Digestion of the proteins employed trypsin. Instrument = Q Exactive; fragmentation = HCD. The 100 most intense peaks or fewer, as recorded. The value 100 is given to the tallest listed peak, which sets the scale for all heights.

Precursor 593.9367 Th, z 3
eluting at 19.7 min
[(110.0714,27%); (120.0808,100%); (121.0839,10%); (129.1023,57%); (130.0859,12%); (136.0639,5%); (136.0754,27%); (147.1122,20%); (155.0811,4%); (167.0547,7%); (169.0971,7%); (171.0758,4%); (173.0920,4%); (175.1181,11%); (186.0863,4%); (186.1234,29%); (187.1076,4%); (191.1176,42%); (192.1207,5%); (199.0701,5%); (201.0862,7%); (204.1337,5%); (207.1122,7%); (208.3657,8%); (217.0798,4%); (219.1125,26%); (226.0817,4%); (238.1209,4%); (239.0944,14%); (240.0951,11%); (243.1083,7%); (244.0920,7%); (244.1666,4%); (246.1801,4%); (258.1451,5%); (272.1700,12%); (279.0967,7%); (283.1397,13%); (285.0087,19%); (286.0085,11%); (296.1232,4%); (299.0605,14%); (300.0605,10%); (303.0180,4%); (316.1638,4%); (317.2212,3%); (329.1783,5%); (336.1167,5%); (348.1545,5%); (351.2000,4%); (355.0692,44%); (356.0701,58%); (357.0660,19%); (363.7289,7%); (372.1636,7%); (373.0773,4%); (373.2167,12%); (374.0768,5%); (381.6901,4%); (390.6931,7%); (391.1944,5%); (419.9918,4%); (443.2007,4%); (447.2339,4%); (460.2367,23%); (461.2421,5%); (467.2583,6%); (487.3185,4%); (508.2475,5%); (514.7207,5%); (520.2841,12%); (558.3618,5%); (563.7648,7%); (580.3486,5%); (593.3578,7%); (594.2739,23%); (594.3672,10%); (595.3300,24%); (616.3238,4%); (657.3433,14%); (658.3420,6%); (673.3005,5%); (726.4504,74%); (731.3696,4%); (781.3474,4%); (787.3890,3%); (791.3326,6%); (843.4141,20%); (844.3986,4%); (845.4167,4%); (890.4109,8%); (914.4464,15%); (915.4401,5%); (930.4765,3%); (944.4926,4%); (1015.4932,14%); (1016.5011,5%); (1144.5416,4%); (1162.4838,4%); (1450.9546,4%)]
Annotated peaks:
y1 +R 175.1181
y2 +P 272.1700
y3 +T 373.2167
y4 +F 520.2841
y5 +H 657.3433
y5^2 329.1783
y7 +GE 843.4141
y8 +A 914.4464
y9 +T 1015.4932
y9^2 508.2475
y10 +E 1144.5416
y12^2 +SN 673.3005
y14^2 +ES 781.3474
b2 +FA 219.1125
b3 +E 348.1545
y10-H2O^2 563.7648
a2 191.1176
H immonium 110.0714
F immonium 120.0808
F immonium iso1 121.0839
a2 iso1 192.1207
y5 iso1 658.3420
y9 iso1 1016.5011
Best candidate: FAESSNETAGEHFTPR 99%
Theoretical neutral mass: 1778.7860 Da; Mass error: +1.3 ppm; Explained intensity: 31%; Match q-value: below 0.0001